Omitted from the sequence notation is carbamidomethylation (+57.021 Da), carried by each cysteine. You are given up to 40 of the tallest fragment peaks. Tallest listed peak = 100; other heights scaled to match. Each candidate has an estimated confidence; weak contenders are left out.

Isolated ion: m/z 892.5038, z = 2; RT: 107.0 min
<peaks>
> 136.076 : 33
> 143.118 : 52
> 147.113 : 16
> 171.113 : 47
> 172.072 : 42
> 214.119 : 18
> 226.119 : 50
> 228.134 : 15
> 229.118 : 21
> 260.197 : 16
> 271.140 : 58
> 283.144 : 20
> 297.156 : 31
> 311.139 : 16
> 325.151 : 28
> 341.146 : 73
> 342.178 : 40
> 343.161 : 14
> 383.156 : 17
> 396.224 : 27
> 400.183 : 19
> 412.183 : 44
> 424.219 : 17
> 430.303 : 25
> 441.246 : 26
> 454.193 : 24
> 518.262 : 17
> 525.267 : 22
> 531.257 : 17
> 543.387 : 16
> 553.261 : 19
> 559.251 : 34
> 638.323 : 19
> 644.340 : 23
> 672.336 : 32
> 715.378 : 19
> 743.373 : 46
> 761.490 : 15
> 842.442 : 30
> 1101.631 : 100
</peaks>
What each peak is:
143.118  a(2)
147.113  y(1)
171.113  b(2)
228.134  b(3)
260.197  y(2)
271.140  internal VGN
325.151  b(4)-NH3
341.146  internal PQD
342.178  b(4)
343.161  internal NVE
400.183  internal GNVE
412.183  internal PQDA
424.219  b(5)-NH3
430.303  y(4)
441.246  b(5)
543.387  y(5)
553.261  b(6)-NH3
559.251  internal PQDAF
672.336  internal PQDAFL
761.490  y(7)
1101.631  y(10)
Possible sequences: {"AVGNVEIPQDAFLAVLK": "99%"}
Modifications: none; Elemental formula: C82H134N20O24; Theoretical neutral mass: 1782.9880 Da; Precursor mass error: +2.8 ppm; Species: Staphylococcus aureus; Observed mass: 1782.993 Da; Order not fixed by the main ion series: A1-V2, E6-I7, P8-D10, A11-F12, A14-V15

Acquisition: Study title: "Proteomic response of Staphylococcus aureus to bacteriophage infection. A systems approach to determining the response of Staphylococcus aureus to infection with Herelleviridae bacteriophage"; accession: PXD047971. The sample is from Staphylococcus aureus. The study asks how a phage-resistant clinical Staphylococcus aureus strain of sequence type 239 responds to infection with a Herelleviridae phage. Exponential cultures were either infected with phage vB_SauM-515A1 at MOI 10 or left uninfected for 30 min, in three biological replicates, and analysed by proteomics alongside transcriptomics. The sample: strain: SA191REV (sequence type 239); material: cells; medium: LB. The digesting enzyme was trypsin. The data come from Q Exactive HF.